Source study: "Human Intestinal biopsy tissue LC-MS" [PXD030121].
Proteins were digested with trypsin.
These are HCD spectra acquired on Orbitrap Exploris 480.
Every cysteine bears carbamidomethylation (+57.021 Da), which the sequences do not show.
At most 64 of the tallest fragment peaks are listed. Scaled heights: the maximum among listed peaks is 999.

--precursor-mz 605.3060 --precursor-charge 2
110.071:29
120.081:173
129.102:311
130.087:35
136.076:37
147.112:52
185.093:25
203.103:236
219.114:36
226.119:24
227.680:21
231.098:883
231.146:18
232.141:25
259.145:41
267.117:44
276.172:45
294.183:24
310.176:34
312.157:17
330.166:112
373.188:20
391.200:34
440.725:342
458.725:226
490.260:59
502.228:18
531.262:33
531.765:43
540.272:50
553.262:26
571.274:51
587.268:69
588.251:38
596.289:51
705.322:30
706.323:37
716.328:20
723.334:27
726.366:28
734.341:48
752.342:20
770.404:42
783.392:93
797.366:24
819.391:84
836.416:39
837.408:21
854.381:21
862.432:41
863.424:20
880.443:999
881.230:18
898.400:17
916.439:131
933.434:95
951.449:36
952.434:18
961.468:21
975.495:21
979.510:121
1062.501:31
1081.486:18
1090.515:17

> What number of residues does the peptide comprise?
Length: 11 residues.

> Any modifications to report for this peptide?
None.

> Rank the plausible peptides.
* TEVPGSVTEYK (confidence 99%)

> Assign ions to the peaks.
m/z 129.102: y1-H2O
m/z 130.087: y1-NH3
m/z 136.076: Y immonium
m/z 147.112: y1
m/z 203.103: a2
m/z 231.098: b2
m/z 310.176: y2
m/z 312.157: b3-H2O
m/z 330.166: b3
m/z 440.725: y8^2+
m/z 490.260: y9^2+
m/z 540.272: y4
m/z 553.262: b6-H2O
m/z 571.274: b6
m/z 726.366: y6
m/z 783.392: y7
m/z 862.432: y8-H2O
m/z 863.424: y8-NH3
m/z 880.443: y8
m/z 979.510: y9